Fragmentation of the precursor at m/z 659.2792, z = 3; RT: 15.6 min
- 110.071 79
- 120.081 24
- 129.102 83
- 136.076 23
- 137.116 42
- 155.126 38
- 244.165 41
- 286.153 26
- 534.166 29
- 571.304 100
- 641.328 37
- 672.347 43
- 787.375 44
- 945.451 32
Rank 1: M(+15.99)PC(+57.02)ESSPPESADTPTSTR(+10.01) - 85% or anything else - 15%
Chemical formula: C71[13C]6H124N18[15N]4O34S2
Theoretical neutral mass: 1974.8174 Da
Mass error: -0.8 ppm
Explained intensity: 43%
Protein: Proliferation marker protein Ki-67 (MKI67, P46013)
Residues: 1371-1388
Taxon: Homo sapiens
Annotation: 571.304 y5; 286.153 y5²⁺; 672.347 y6; 787.375 y7; 945.451 y9; 534.166 b4

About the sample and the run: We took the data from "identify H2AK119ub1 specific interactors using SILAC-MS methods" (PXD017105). Material from Homo sapiens was analysed. Sample details: strain: HEK293T; material: nuclear extract pull-down; extract: mononucleosome pull-down, in-gel digest; bait: H2AK119ub1 mononucleosome and unmodified H2A mononucleosome mixed. Protease: trypsin. The measurements used Q Exactive as the mass spectrometer and HCD for fragmentation.